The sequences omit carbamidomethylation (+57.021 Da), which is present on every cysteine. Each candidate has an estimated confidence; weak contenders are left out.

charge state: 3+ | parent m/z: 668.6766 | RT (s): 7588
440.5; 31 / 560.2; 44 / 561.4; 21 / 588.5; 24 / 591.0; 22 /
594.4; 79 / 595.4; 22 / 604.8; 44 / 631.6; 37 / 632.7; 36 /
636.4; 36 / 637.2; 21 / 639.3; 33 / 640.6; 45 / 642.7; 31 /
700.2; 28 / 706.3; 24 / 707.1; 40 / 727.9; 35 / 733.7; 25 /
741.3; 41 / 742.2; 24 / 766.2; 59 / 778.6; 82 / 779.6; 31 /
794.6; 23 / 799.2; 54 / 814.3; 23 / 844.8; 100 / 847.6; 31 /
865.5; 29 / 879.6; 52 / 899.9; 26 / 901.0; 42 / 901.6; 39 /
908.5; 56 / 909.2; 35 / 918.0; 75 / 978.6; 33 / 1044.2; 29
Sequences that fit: {"AVEMESFALFTIANYLGK": "90%"}
Modified residues: none
Chemical formula: C93H142N20O27S
Precursor error: +0.3 ppm
Share of listed intensity explained: 37%
Organism: Mesomycoplasma hyopneumoniae
Precursor neutral mass: 2003.008 Da
Residues whose order the peaks leave open: A1-E5, S6-F7, I12-A13, N14-Y15, G17-K18
Marked peaks:
594.4 → y5
778.6 → y7 +IA
879.6 → y8 +T
560.2 → b5
794.6 → b7 +SF
865.5 → b8 +A
978.6 → b9 +L
706.3 → b13²⁺
844.8 → b15²⁺ +NY
901.0 → b16²⁺ +L
561.4 → b5+i
595.4 → y5+i
779.6 → y7+i

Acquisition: The study covers Mesomycoplasma hyopneumoniae 232 and Mycoplasma feriruminatoris. Sample details: strain: 232; material: cells; medium: Hayflick medium without glucose with 0.5% sodium pyruvate; time: 48 h growth. The enzyme used for digestion was trypsin. Data were collected with CID fragmentation on LTQ Orbitrap Velos. Low-resolution MS/MS; allow 0.5 m/z on fragment masses.